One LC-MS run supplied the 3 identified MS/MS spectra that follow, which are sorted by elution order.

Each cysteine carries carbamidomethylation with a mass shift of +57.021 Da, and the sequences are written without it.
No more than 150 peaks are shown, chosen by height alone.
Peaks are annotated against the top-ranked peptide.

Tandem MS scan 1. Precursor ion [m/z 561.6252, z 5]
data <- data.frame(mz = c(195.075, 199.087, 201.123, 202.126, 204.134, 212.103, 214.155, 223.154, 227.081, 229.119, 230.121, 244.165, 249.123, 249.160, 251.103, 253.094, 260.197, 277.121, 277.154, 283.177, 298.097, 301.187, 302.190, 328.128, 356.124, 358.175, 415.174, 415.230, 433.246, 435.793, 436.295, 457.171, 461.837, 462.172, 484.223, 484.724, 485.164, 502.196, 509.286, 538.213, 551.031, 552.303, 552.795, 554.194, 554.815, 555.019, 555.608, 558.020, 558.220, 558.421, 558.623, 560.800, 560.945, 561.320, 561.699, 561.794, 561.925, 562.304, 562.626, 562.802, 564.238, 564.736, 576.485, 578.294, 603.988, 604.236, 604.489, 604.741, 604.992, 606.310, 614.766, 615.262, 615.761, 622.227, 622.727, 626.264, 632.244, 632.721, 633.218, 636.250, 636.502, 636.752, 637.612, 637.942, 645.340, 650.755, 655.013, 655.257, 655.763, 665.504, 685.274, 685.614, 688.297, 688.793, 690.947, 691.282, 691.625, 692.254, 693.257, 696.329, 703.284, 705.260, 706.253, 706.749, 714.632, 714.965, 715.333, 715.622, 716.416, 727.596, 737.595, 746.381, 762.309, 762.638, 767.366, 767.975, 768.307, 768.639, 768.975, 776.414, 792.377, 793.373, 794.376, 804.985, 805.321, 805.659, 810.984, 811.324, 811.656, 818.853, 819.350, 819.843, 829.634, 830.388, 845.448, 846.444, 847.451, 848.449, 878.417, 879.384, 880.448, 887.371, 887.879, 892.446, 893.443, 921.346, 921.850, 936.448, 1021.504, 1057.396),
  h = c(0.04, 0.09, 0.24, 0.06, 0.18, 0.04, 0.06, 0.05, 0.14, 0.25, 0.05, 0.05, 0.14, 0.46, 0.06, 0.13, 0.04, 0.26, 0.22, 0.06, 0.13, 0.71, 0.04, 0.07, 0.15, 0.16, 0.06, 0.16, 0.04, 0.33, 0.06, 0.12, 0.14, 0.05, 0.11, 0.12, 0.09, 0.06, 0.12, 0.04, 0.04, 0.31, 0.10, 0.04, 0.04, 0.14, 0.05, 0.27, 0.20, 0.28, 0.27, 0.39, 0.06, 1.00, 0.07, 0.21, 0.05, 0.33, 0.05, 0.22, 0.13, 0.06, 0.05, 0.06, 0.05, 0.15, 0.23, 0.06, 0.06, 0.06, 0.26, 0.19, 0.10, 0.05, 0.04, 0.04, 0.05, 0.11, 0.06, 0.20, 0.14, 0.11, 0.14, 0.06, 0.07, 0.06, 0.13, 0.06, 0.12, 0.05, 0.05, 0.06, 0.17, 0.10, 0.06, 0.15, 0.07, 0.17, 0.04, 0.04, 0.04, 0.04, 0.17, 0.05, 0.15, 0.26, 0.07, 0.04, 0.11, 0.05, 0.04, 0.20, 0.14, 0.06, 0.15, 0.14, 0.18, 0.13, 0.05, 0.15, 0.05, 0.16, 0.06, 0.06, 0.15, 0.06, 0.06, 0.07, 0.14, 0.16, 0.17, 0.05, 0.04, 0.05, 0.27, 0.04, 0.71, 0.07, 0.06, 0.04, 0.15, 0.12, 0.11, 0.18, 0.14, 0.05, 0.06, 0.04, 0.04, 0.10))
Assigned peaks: 204.134 (y2); 283.177 (y3-H2O); 301.187 (y3); 302.190 (y3 M+1); 415.174 (int. HYN); 415.230 (y4); 484.223 (y8 2+); 484.724 (y8 2+ M+1); 502.196 (b4); 558.020 (precursor-NH3 5+); 558.220 (precursor-NH3 5+ M+1); 558.421 (precursor-NH3 5+ M+2); 558.623 (precursor-NH3 5+ M+3); 564.238 (y9 2+); 564.736 (y9 2+ M+1); 578.294 (y5); 614.766 (y10 2+); 615.262 (y10 2+ M+1); 615.761 (y10 2+ M+2); 637.612 (y16 3+); 637.942 (y16 3+ M+1); 688.297 (y11 2+); 688.793 (y11 2+ M+1); 690.947 (y17 3+); 691.282 (y17 3+ M+1); 714.632 (y18 3+); 714.965 (y18 3+ M+1); 767.975 (y19 3+); 768.307 (y19 3+ M+1); 768.639 (y19 3+ M+2); 768.975 (y19 3+ M+3); 810.984 (y20 3+); 811.324 (y20 3+ M+1); 811.656 (y20 3+ M+2); 818.853 (y14 2+); 819.350 (y14 2+ M+1); 830.388 (y7)
Rank 1: WGEECACHHGGFFTCHDHYNPGK isolated at M+1 (99%)
Calculated monoisotopic mass: 2802.0911 Da
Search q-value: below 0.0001
Protein match: alpha-L-fucosidase (NEMVEDRAFT_v1g158453, A7RGT0)
Organism: Nematostella vectensis
Precursor neutral mass: 2803.090 Da (M+1 peak)
Stretches of unproven order: W1-E3, G10-F12, D17-H18, G22-K23

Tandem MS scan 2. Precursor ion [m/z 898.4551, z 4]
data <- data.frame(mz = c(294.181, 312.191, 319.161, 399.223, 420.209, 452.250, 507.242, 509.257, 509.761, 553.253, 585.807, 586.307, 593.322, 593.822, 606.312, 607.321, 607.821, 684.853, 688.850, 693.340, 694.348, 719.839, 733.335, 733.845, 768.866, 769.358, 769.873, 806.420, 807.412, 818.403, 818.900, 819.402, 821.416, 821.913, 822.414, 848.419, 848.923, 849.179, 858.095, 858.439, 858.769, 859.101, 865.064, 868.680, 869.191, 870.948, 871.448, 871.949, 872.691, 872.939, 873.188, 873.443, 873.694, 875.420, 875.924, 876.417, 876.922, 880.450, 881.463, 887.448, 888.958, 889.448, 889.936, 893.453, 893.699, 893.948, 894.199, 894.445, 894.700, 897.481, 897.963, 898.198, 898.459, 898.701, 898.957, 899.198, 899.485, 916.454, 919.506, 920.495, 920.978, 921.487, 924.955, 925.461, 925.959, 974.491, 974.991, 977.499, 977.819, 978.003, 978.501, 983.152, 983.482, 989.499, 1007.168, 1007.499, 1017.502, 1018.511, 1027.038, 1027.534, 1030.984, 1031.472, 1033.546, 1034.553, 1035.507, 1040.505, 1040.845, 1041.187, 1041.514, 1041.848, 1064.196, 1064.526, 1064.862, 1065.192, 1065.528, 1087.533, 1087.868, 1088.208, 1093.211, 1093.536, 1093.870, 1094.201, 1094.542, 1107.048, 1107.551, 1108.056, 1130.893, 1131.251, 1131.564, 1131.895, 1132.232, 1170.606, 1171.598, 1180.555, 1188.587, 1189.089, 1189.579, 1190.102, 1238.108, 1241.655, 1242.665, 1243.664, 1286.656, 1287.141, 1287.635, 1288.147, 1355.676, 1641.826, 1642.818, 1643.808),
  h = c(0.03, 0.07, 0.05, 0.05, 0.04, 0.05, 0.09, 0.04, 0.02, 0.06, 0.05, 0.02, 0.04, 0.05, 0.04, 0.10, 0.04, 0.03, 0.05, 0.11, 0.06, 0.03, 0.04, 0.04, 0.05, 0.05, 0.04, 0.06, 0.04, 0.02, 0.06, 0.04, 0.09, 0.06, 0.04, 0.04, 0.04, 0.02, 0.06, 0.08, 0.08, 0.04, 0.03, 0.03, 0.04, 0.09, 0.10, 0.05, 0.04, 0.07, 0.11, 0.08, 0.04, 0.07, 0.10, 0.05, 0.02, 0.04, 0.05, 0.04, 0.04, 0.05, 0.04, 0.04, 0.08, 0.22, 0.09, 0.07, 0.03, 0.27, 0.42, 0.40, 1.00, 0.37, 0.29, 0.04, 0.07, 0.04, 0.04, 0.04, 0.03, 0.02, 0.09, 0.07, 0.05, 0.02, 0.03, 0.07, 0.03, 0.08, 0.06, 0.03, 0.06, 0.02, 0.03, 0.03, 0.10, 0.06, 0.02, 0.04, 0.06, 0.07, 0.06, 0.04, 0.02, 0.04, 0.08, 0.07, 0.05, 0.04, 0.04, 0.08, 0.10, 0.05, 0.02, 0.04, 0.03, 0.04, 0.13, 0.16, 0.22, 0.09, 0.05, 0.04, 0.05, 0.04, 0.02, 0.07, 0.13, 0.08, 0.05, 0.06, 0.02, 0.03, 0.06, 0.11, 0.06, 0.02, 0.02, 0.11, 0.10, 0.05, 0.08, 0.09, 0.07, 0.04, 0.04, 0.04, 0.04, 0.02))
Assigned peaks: 294.181 (b3-H2O); 312.191 (b3); 319.161 (y3); 399.223 (b4); 420.209 (y4); 452.250 (b5-H2O); 507.242 (y5); 509.257 (b10 2+); 509.761 (b10 2+ M+1); 585.807 (y11 2+); 586.307 (y11 2+ M+1); 606.312 (y6); 607.321 (b12 2+); 607.821 (b12 2+ M+1); 688.850 (b13 2+); 693.340 (y7); 694.348 (y7 M+1); 733.335 (int. PVYCVN); 768.866 (b14 2+); 806.420 (y8); 818.403 (b15 2+); 818.900 (b15 2+ M+1); 819.402 (b15 2+ M+2); 821.416 (y16 2+); 821.913 (y16 2+ M+1); 822.414 (y16 2+ M+2); 848.419 (y32 4+); 858.095 (y24 3+); 870.948 (y17 2+); 871.448 (y17 2+ M+1); 871.949 (y17 2+ M+2); 872.691 (y33 4+); 872.939 (y33 4+ M+1); 873.188 (y33 4+ M+2); 873.443 (y33 4+ M+3); 875.420 (b16 2+); 875.924 (b16 2+ M+1); 880.450 (b9); 893.453 (precursor-H2O 4+); 893.699 (precursor-NH3 4+); 893.948 (precursor-NH3 4+ M+1); 894.199 (precursor-NH3 4+ M+2); 894.445 (precursor-NH3 4+ M+3); 916.454 (b17-NH3 2+); 919.506 (y9); 920.495 (y18 2+); 924.955 (b17 2+); 925.461 (b17 2+ M+1); 925.959 (b17 2+ M+2); 974.491 (b18 2+); 974.991 (b18 2+ M+1); 977.499 (y19 2+); 978.003 (y19 2+ M+1); 978.501 (y19 2+ M+2); 983.152 (y27 3+); 983.482 (y27 3+ M+1); 1017.502 (b10); 1018.511 (b10 M+1); 1027.038 (y20 2+); 1027.534 (y20 2+ M+1); 1033.546 (y10); 1034.553 (y10 M+1); 1040.505 (y29 3+); 1040.845 (y29 3+ M+1); 1041.187 (y29 3+ M+2); 1041.514 (y29 3+ M+3); 1064.196 (y30 3+); 1064.526 (y30 3+ M+1); 1064.862 (y30 3+ M+2); 1065.192 (y30 3+ M+3); 1093.211 (y31 3+); 1107.048 (y21 2+); 1107.551 (y21 2+ M+1); 1108.056 (y21 2+ M+2); 1130.893 (y32 3+); 1170.606 (y11); 1188.587 (y22 2+); 1189.089 (y22 2+ M+1); 1238.108 (y23 2+); 1241.655 (y12); 1242.665 (y12 M+1); 1243.664 (y12 M+2); 1286.656 (y24 2+); 1355.676 (y13); 1641.826 (y16); 1642.818 (y16 M+1); 1643.808 (y16 M+2)
Rank 1: TPLSATAHTHPVYCVNVVGTQNAHNLISVSTDGK isolated at M+2 (99%)
Calculated monoisotopic mass: 3587.7791 Da
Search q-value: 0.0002
Protein match: Cytoplasmic dynein 1 intermediate chain 2 (NEMVEDRAFT_v1g158934, A7RI29)
Organism: Nematostella vectensis
Precursor neutral mass: 3589.791 Da (M+2 peak)
Stretches of unproven order: T6-A7, H8-T9, G19-Q21, D32-K34

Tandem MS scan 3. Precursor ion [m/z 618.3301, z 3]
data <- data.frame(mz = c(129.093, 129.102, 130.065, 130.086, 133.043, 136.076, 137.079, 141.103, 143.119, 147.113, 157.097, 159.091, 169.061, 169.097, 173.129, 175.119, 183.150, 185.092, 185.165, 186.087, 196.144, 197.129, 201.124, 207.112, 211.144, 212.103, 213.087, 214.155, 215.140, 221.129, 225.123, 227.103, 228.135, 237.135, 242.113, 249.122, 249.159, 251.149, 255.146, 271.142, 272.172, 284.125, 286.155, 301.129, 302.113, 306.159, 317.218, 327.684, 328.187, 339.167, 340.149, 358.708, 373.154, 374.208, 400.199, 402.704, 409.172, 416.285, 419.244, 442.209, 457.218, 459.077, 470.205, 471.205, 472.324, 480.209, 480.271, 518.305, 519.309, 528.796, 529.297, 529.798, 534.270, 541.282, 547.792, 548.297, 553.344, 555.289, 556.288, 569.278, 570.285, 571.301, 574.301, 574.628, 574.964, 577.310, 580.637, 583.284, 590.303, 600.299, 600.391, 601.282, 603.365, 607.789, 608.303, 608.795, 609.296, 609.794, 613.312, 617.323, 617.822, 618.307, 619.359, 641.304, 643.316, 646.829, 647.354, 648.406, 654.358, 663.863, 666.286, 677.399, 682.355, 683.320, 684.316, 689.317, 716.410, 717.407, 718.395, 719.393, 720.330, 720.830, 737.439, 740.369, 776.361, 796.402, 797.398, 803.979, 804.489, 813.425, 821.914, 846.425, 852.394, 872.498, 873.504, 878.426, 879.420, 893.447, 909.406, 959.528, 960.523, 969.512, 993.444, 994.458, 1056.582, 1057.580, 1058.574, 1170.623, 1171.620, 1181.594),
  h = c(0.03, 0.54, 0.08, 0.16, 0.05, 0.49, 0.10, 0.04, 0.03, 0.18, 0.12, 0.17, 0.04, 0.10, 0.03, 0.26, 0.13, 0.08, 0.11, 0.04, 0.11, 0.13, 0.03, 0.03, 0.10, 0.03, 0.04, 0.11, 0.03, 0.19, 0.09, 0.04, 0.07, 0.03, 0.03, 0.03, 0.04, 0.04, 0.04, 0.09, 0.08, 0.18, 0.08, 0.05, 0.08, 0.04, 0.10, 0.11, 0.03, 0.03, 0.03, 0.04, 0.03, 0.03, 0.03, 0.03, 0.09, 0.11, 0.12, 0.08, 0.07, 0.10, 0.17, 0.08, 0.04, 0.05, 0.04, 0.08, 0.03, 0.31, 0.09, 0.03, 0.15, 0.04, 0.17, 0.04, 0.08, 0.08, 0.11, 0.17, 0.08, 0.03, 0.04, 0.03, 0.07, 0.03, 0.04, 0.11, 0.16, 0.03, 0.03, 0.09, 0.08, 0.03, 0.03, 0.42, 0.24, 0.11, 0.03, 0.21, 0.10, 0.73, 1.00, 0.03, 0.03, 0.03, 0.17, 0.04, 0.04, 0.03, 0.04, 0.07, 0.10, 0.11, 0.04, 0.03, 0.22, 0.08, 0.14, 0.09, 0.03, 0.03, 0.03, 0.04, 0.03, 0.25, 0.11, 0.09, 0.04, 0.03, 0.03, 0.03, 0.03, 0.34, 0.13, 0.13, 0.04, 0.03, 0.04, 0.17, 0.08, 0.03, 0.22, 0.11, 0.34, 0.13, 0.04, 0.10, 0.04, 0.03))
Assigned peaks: 129.102 (y1-H2O); 130.086 (y1-NH3); 136.076 (imm(Y)); 137.079 (imm(Y) M+1); 147.113 (y1); 159.091 (imm(W)); 183.150 (a2); 211.144 (b2); 242.113 (int. PSG); 284.125 (int. PAD); 317.218 (y3); 358.708 (y6 2+); 400.199 (int. WVN); 416.285 (y4); 457.218 (int. GVYH); 470.205 (int. PADW); 471.205 (int. PADW M+1); 480.271 (y9 2+); 528.796 (y10 2+); 529.297 (y10 2+ M+1); 529.798 (y10 2+ M+2); 553.344 (y5); 555.289 (a5); 556.288 (a5 M+1); 577.310 (y11-NH3 2+); 583.284 (b5); 641.304 (int. PSGVYH); 654.358 (a6); 682.355 (b6); 716.410 (y6); 717.407 (y6 M+1); 796.402 (b7); 797.398 (b7 M+1); 872.498 (y8); 873.504 (y8 M+1); 893.447 (b8); 959.528 (y9); 960.523 (y9 M+1); 1056.582 (y10); 1057.580 (y10 M+1); 1170.623 (y11); 1171.620 (y11 M+1)
Rank 1: IPADWVNPSGVYHVGIK isolated at M+1 (99%)
Calculated monoisotopic mass: 1850.9679 Da
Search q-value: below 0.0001
Protein match: Tripeptidyl-peptidase 2 (NEMVEDRAFT_v1g176183, A7T1C0)
Organism: Nematostella vectensis
Precursor neutral mass: 1851.968 Da (M+1 peak)
Stretches of unproven order: I1-P2, A3-W5, G10-V11, G15-I16

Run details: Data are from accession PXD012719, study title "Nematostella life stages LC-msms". The sample under study is from Nematostella vectensis. The protein sample was treated with trypsin for digestion. Run on Q Exactive, fragmented with HCD.